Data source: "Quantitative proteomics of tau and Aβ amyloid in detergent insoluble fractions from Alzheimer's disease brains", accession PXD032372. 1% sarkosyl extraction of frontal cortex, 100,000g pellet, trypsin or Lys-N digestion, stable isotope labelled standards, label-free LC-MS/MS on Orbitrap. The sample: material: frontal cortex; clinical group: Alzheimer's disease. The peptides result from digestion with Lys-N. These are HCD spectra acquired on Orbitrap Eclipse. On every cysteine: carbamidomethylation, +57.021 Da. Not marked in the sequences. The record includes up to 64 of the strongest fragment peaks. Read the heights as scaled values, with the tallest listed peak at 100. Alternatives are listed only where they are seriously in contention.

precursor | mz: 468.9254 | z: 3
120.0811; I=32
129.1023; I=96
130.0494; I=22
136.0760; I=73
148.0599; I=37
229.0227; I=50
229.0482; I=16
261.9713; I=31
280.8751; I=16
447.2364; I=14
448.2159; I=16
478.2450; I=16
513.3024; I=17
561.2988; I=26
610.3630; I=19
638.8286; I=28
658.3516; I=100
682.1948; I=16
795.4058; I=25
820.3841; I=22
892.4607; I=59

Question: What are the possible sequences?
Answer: {"KPSSLPHPLEGSR": "almost certain"}

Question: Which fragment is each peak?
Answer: y4 (448.2159); b5 (513.3024); y5 (561.2988); b6 (610.3630); y12++ (638.8286); y6 (658.3516); y7 (795.4058); y8 (892.4607)

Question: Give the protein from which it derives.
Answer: Opioid growth factor receptor (OGFR, Q9NZT2), residues 296 to 308.